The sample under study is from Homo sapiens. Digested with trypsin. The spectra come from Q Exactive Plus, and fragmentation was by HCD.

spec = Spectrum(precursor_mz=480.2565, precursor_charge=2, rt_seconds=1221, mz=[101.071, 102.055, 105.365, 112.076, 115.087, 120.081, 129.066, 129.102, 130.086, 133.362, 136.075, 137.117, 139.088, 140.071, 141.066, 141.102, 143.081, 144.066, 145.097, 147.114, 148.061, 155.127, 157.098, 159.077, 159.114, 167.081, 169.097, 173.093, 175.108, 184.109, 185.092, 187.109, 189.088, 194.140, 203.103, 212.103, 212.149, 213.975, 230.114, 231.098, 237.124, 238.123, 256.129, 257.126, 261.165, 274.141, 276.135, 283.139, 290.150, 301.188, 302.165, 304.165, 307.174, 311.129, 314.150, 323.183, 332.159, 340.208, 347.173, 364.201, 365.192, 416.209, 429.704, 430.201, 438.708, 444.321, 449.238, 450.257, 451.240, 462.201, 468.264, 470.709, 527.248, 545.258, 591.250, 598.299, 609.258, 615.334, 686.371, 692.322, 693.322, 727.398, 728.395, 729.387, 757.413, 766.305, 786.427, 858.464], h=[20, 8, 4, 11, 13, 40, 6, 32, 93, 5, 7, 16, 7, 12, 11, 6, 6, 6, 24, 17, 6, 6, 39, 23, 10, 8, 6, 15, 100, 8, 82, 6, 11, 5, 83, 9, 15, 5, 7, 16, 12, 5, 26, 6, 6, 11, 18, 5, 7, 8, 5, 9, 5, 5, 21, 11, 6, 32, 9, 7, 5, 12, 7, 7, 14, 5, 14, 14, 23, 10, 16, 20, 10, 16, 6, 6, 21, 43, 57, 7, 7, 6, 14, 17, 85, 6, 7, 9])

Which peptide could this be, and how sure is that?
TTAAFQQGK[+8.0142]
Probability correct: 99%

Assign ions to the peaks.
155.127 y1+, 212.149 y2+, 340.208 y3+, 468.264 y4+, 615.334 y5+, 686.371 y6+, 757.413 y7+, 858.464 y8+, 203.103 b2+, 274.141 b3+, 137.117 y1-H2O+, 194.140 y2-H2O+, 323.183 y3-NH3+, 450.257 y4-H2O+, 451.240 y4-NH3+, 185.092 b2-H2O+, 256.129 b3-H2O+, 175.108 a2+, 115.087 internal-AA-CO, 143.081 internal-AA, 145.097 internal-TA-CO, 173.093 internal-TA, 257.126 internal-QQ, 276.135 internal-FQ, 290.150 internal-AAF, 347.173 internal-AFQ, 101.071 imm Q, 120.081 imm F

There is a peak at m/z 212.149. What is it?
The ion y2+ accounts for m/z 212.149: the last 2 residues (GK), charge 1+.

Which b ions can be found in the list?
b2 and b3.

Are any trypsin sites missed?
No site was missed.

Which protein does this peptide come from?
U1 small nuclear ribonucleoprotein C (SNRPC, P09234), residues 53 to 61.